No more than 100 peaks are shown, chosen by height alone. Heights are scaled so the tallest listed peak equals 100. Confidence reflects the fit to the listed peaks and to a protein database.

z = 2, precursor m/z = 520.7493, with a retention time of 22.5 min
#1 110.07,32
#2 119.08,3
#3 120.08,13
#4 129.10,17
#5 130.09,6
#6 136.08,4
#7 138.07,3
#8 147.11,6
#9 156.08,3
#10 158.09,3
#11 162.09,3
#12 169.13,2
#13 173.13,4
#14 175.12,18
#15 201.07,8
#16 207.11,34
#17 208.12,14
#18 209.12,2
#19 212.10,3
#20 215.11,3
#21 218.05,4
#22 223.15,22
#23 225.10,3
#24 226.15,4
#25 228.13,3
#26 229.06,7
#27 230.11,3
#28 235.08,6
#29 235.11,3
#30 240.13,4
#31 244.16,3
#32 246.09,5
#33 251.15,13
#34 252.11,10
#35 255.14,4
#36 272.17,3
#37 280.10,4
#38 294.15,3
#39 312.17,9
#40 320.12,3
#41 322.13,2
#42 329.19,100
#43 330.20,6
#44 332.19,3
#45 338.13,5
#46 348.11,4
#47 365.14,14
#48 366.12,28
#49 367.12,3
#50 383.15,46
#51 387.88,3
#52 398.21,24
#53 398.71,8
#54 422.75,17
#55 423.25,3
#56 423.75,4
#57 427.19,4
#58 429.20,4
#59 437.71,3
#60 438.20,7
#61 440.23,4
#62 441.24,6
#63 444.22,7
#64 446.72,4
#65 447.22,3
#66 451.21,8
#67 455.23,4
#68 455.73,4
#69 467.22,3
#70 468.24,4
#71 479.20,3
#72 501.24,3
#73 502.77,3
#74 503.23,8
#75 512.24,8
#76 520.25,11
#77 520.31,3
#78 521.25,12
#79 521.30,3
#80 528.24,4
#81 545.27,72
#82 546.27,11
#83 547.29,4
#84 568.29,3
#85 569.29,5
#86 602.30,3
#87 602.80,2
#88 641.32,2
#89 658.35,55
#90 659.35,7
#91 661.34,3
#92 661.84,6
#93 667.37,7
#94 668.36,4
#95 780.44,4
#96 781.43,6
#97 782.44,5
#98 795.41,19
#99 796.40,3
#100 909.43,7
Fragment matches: 175.12: y1 +R, 272.17: y2 +P, 329.19: y3 +G, 444.22: y4 +D, 545.27: y5 +T, 658.35: y6 +I, 795.41: y7 +H, 398.21: y7^2, 455.23: y8^2 +N, 246.09: b2 +MN, 383.15: b3 +H, 158.09: y1-NH3, 255.14: y2-NH3, 312.17: y3-NH3, 427.19: y4-NH3, 528.24: y5-NH3, 641.32: y6-NH3, 446.72: y8-NH3^2, 229.06: b2-NH3, 365.14: b3-H2O, 366.12: b3-NH3, 479.20: b4-NH3, 512.24: parent-NH3^2, 223.15: int. HI-CO, 251.15: int. HI, 252.11: int. NH, 467.22: int. HITD, 110.07: imm H, 330.20: y3 13C, 367.12: b3-NH3 13C, 398.71: y7^2 13C, 447.22: y8-NH3^2 13C, 455.73: y8^2 13C, 546.27: y5 13C, 659.35: y6 13C
Match: MNHITDGPR
Chance of being right: 99%
Could also be: none
Mods: none; Molecular formula: C42H69N15O14S; Calculated mass: 1039.4869 Da; Intensity explained: 61%; Bond coverage: 8 of 8; Protein: E3 ubiquitin-protein ligase RNF213 (RNF213, Q63HN8); Taxon: Homo sapiens; Observed mass: 1039.484 Da

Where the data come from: The origin of the sample is Homo sapiens. Conditions of this sample: clinical group: histologically normal; time: adult; material: CD8+ T cells; extract: basic reversed-phase peptide fractionation; method: basic reversed-phase fractionation, LTQ Orbitrap Elite; fraction: 07. The data were collected using HCD fragmentation.